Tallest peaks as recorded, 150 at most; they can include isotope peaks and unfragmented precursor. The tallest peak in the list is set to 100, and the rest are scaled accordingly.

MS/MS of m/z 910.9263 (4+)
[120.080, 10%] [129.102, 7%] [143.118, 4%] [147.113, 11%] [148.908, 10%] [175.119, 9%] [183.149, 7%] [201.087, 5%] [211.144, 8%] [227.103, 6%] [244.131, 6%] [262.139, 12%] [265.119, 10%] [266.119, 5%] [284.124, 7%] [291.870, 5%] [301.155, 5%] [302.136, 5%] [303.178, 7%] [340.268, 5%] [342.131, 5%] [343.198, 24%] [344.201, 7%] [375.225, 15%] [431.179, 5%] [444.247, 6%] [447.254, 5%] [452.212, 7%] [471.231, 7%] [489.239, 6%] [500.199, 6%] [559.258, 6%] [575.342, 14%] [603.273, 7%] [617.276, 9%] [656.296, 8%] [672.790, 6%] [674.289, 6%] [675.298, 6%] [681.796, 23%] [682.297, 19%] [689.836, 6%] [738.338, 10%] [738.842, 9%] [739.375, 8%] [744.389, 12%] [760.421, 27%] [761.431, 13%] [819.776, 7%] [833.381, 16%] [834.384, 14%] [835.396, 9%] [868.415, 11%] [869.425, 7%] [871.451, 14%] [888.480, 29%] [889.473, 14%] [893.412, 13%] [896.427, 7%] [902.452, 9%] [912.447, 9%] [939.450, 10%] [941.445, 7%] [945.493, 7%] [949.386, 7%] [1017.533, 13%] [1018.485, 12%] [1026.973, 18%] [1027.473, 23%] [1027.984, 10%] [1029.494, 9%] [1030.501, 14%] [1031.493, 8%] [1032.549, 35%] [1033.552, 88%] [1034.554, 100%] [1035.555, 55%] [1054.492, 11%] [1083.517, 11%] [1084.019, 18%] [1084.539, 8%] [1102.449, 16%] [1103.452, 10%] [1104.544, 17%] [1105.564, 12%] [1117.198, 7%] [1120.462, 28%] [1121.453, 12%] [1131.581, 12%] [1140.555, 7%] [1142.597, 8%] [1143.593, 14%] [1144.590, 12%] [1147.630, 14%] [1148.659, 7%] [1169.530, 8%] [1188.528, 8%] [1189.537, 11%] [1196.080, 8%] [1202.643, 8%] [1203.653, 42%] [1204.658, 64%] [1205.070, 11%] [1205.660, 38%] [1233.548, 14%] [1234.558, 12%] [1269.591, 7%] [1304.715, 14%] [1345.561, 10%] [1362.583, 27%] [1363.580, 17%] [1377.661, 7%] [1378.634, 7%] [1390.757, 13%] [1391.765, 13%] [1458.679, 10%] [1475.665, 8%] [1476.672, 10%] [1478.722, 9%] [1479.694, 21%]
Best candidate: EYAGRPDTDDIEILFDNKEDAESEQGQSLLDK
Estimated confidence: 90%
Other possibilities: nothing close
Formula: C154H238N40O62; Explained intensity: 31%; Cleavages seen: 12 of 31; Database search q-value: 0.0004; Protein: DUF1995 domain-containing protein (KIW84_064050, A0A9D5A7L0); Protein positions: 300-331; Protein's organism: Pisum sativum
Fragment ions:
y8	888.48
b10	1120.46
y7	760.42
b12	1362.58
y6-H2O^2	343.20
b12^2	681.80
y18^2+i	1027.47
b12^2+i	682.30
y18^2	1026.97
y19^2+i	1084.02
b12+i	1363.58
b10-H2O	1102.45
y3	375.23
y8-NH3	871.45
b11	1233.55
y5	575.34
y7+i	761.43
y2	262.14
b11+i	1234.56
y19^2	1083.52
b15^2	868.42
y1	147.11
b10-H2O+i	1103.45
b12-NH3	1345.56
imm. F	120.08
b13^2	738.34
a2	265.12
b13+i	1476.67
b13^2+i	738.84
b11^2	617.28
b13	1475.67
y1-H2O	129.10
y2-H2O	244.13
b12-H2O^2	672.79
b5-H2O	559.26
Likely also present: ETAESVGLPTFVVADAGR (2+), giving y1 175.12, b3 302.14, y3 303.18, b4 431.18, y10 1032.55

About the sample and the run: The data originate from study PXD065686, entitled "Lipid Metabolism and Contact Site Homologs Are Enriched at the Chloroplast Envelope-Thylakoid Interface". The biological material was derived from Lathyrus oleraceus. The sample: material: chloroplast membrane fraction; extract: sucrose gradient membrane fraction, in-gel tryptic digest. The protein sample was treated with trypsin for digestion. The mass spectrometer was Orbitrap Eclipse.